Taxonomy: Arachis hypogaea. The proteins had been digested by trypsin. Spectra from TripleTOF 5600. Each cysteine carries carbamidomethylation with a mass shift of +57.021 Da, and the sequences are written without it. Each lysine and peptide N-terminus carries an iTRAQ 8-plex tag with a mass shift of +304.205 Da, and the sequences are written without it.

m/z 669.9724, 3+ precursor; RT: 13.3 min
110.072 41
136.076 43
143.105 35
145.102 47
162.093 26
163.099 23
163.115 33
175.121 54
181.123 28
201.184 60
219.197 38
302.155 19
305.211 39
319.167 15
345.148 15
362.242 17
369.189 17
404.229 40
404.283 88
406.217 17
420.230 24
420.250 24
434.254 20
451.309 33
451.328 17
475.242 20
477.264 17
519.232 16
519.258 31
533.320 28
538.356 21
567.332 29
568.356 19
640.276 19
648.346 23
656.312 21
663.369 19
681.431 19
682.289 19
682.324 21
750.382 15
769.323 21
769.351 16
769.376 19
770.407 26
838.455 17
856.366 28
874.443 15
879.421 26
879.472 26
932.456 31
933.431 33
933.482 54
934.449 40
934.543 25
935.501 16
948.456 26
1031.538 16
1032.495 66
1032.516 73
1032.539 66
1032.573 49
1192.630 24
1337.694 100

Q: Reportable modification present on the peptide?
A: Yes, it is modified: deamidation on N12.

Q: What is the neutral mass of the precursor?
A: 2006.895 Da, where the mass equals 3 times (m/z − 1.00728).

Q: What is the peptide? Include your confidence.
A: DLDSSGCLSSYN[Deamidated]SAAR
Confidence: 0.99

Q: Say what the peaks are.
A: y1 +R = 175.121; y4 +SAA = 404.229; y5 +N[Deamidated] = 519.258; y6 +Y = 682.324; y7 +S = 769.351; y8 +S = 856.366; b1 +D = 420.250; b2 +L = 533.320; b3 +D = 648.346; b6 +SSG = 879.421; immonium Y = 136.076; intact tag = 305.211

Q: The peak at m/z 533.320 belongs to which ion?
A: m/z: 533.320 | Ion: b2 | Description: the first 2 residues (DL), charge 1+

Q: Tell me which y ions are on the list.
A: y1, y4, y5, y6, y7 and y8.